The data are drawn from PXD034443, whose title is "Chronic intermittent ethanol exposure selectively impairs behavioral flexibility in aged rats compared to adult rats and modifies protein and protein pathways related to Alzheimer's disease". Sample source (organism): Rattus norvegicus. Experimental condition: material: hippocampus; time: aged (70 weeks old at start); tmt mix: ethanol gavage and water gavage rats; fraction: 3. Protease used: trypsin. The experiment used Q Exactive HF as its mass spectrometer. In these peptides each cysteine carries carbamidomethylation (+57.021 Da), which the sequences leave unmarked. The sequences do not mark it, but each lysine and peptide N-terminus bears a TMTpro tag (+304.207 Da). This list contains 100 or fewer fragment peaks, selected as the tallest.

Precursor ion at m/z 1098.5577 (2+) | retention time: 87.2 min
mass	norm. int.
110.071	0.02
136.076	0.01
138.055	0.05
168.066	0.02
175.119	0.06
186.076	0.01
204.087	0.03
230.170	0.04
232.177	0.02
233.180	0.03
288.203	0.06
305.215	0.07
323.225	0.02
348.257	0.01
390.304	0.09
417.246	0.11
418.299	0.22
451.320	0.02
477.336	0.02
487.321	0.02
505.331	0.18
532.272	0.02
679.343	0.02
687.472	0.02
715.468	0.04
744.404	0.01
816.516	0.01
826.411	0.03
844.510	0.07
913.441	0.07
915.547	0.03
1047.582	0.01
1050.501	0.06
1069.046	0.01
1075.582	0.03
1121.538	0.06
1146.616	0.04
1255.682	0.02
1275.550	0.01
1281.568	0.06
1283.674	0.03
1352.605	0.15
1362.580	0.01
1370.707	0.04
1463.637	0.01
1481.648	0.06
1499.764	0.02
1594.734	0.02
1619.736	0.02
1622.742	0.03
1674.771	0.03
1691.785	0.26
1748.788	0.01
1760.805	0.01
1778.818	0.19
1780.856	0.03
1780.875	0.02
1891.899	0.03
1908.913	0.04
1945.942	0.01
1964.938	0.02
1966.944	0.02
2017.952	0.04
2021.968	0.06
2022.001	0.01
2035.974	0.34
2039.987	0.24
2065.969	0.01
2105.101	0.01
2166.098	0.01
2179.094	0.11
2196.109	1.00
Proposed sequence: LSPLEACAHSFFDELR
Conf.: 99%
Cleavages seen: 15 of 15
Neutral mass: 2195.101 Da
Peak labels:
- 110.071: H immonium
- 175.119: y(1)
- 288.203: y(2)
- 305.215: cleaved tag
- 390.304: a(1)
- 417.246: y(3)
- 418.299: b(1)
- 477.336: a(2)
- 487.321: b(2)-H2O
- 505.331: b(2)
- 532.272: y(4)
- 679.343: y(5)
- 687.472: a(4)
- 715.468: b(4)
- 816.516: a(5)
- 826.411: y(6)
- 844.510: b(5)
- 913.441: y(7)
- 915.547: b(6)
- 1047.582: a(7)
- 1050.501: y(8)
- 1075.582: b(7)
- 1121.538: y(9)
- 1146.616: b(8)
- 1255.682: a(9)
- 1281.568: y(10)
- 1283.674: b(9)
- 1352.605: y(11)
- 1370.707: b(10)
- 1463.637: y(12)-H2O
- 1481.648: y(12)
- 1499.764: b(11)-H2O
- 1594.734: y(13)
- 1674.771: y(14)-NH3
- 1691.785: y(14)
- 1760.805: y(15)-H2O
- 1778.818: y(15)
- 1908.913: b(14)
- 2022.001: b(15)
- 2196.109: precursor